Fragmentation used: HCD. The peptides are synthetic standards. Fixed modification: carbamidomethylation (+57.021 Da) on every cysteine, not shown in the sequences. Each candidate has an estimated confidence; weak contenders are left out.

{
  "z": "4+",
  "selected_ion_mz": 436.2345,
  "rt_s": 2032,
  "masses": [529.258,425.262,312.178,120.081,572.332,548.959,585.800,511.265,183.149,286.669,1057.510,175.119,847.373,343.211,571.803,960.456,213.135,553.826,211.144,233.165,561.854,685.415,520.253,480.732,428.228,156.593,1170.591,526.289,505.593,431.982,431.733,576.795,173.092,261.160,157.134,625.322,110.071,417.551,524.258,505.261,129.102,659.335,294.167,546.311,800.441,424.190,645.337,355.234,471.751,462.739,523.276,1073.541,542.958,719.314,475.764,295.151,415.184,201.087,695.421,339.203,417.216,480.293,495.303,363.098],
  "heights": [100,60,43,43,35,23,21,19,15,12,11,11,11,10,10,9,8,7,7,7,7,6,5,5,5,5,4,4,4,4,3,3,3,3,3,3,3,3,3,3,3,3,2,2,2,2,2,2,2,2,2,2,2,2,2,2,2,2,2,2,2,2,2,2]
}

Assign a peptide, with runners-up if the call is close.
#1 PLQRLSCSDLFIHR: 0.99

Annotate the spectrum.
| m/z | ion |
|---|---|
| 175.119 | y1 |
| 312.178 | y2 |
| 156.593 | y2++ |
| 425.262 | y3 |
| 213.135 | y3++ |
| 572.332 | y4 |
| 286.669 | y4++ |
| 685.415 | y5 |
| 343.211 | y5++ |
| 800.441 | y6 |
| 524.258 | y8++ |
| 511.265 | y12+++ |
| 548.959 | y13+++ |
| 211.144 | b2 |
| 339.203 | b3 |
| 495.303 | b4 |
| 695.421 | b6 |
| 428.228 | b7++ |
| 1057.510 | b9 |
| 529.258 | b9++ |
| 1170.591 | b10 |
| 585.800 | b10++ |
| 659.335 | b11++ |
| 523.276 | b13+++ |
| 294.167 | y2-H2O |
| 295.151 | y2-NH3 |
| 462.739 | b8-H2O++ |
| 520.253 | b9-H2O++ |
| 576.795 | b10-H2O++ |
| 183.149 | a2 |
| 431.733 | prec-H2O++++ |
| 431.982 | prec-NH3++++ |
| 233.165 | int. LF-CO |
| 261.160 | int. LF |
| 363.098 | int. CSD |
| 110.071 | imm H |
| 120.081 | imm F |

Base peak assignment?
What appears at m/z 529.258 is b9++, namely the first 9 residues (PLQRLSCSD), charge 2+.

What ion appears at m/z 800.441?
Ion: y6. m/z: 800.441. Corresponds to the last 6 residues (DLFIHR), charge 1+.